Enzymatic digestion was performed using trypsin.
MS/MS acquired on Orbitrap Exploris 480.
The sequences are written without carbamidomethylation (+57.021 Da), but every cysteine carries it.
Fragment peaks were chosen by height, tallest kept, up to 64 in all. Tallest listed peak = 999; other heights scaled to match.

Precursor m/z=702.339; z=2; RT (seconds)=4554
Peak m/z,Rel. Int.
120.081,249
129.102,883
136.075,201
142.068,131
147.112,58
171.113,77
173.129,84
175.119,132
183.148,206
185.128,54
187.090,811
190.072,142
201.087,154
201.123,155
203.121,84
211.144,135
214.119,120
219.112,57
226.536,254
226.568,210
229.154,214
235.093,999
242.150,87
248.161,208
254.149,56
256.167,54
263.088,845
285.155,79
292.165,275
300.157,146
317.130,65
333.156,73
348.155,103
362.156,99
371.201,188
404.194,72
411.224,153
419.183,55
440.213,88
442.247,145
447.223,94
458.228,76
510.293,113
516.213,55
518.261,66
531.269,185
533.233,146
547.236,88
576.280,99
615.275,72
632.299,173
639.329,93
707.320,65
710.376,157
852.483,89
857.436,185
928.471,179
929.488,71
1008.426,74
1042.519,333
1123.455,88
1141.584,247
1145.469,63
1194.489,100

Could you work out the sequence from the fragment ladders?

The precursor m/z of 702.339 at charge 2+ translates to a neutral mass of 1402.663 Da.

We read the y series from the C-terminus, starting from water plus a proton (19.018):
y2 248.161: +229.143 = a gap consistent with K + T
y3 411.224: +163.063 = Y
y4 510.293: +99.069 = V
y5 639.329: +129.036 = E
y6 710.376: +71.047 = A
y7 857.436: +147.060 = F
y8 928.471: +71.035 = A
y9 1042.519: +114.048 = N
y10 1141.584: +99.065 = V
What is left from the last y ion to MH+: 262.09 = a gap consistent with D + F, or M + M

b series from the N-terminal end, starting value H+ (1.007):
b2 263.088: +262.081 = a gap consistent with D + F, or D + M(+15.99), or M + M
b3 362.156: +99.068 = V
b5 547.236: +185.080 = a gap consistent with A + N, or G + Q

These steps get as far as <262.081>VNAFAEVY<229.143>, leaving the gaps open.

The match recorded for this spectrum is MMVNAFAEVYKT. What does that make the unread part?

The gap of 262.081 is MM, calculated 262.081.
The gap of 229.143 is KT, calculated 229.143.
Whole peptide: calculated 1402.662 Da, measured 1402.663.

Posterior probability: 0.99
Annotated peaks: 120.08 (immonium F), 136.08 (immonium Y), 235.09 (a2), 248.16 (y2), 263.09 (b2), 285.16 (internal VNA), 300.16 (internal AEV), 333.16 (internal NAF), 348.16 (internal FAE), 362.16 (b3), 404.19 (internal NAFA), 411.22 (y3), 447.22 (internal FAEV), 510.29 (y4), 547.24 (b5), 639.33 (y5), 710.38 (y6), 857.44 (y7), 928.47 (y8), 1042.52 (y9), 1141.58 (y10)